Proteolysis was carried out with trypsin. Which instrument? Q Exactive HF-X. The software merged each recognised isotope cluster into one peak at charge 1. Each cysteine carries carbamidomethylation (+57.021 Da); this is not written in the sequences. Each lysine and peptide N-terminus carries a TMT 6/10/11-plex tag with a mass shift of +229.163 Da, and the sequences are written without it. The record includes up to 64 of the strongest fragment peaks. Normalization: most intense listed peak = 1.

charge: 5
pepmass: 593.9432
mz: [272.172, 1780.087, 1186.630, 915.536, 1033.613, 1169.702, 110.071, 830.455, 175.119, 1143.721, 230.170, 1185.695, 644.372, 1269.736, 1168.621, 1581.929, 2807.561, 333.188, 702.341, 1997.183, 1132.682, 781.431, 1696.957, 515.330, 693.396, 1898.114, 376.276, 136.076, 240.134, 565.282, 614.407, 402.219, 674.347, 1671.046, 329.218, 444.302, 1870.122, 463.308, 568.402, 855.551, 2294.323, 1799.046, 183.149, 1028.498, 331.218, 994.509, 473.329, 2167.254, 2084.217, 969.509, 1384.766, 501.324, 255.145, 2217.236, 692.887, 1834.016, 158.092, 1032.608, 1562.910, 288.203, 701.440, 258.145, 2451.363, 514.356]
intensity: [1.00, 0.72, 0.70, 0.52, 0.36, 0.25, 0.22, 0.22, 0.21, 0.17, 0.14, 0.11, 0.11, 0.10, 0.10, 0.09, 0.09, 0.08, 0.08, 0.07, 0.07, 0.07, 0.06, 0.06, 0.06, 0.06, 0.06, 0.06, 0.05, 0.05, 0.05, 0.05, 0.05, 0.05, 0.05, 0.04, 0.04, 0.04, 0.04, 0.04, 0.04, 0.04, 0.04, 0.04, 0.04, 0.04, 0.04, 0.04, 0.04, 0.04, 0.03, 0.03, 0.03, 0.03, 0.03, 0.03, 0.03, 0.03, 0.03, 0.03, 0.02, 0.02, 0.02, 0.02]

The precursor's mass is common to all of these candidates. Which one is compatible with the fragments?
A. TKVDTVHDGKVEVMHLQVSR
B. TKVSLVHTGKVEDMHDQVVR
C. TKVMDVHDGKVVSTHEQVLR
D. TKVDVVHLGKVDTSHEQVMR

Answer: C

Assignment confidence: 99%
Fragment annotation: imm(H) (110.07); y1-NH3 (158.09); y1 (175.12); cleaved tag (230.17); y2 (288.20); b1 (331.22); internal-GKV (514.36); y4 (515.33); y5 (644.37); b8²⁺ (692.89); y6 (781.43); y8 (969.51); b5 (1033.61); b6 (1132.68); b7 (1269.74); b8 (1384.77); y12 (1581.93); y13 (1696.96); b10 (1799.05); y14 (1834.02); a11 (1870.12); b11 (1898.11); b12 (1997.18); b13 (2084.22); b14-H2O (2167.25); b16 (2451.36)